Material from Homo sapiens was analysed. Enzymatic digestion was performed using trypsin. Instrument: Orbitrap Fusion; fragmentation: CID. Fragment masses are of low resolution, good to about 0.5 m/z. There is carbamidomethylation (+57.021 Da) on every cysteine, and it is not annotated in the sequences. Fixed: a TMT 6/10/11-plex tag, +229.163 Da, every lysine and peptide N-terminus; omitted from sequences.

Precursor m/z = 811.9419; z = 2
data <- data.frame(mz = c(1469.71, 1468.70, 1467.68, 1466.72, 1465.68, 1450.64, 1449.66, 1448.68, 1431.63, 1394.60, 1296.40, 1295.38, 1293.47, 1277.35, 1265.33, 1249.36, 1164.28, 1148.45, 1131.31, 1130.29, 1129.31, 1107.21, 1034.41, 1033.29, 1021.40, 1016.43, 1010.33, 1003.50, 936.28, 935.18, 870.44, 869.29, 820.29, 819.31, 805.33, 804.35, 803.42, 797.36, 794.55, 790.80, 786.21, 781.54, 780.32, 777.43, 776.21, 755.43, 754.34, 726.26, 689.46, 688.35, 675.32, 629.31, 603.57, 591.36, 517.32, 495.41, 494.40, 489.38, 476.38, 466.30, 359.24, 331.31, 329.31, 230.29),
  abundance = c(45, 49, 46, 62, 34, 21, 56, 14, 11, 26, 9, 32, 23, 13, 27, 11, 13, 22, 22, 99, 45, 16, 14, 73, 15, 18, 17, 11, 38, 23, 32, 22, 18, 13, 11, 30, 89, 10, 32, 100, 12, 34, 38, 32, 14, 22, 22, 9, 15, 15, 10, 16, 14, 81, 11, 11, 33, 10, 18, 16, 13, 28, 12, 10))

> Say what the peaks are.
517.32 -> y4, 869.29 -> y8, 1129.31 -> y10 +PY, 331.31 -> b1 +T, 494.40 -> b2 +Y, 591.36 -> b3 +P, 754.34 -> b4 +Y, 1448.68 -> b11, 476.38 -> b2-18, 1431.63 -> b11-17, 466.30 -> a2, 495.41 -> b2 13C

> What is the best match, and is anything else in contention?
TYPYPGTPITQR (0.99)

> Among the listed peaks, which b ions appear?
b1, b2, b3, b4 and b11.

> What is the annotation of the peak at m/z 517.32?
The ion observed at m/z 517.32 is y4. It represents the last 4 residues (ITQR), charge 1+.

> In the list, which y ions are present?
y4, y8 and y10.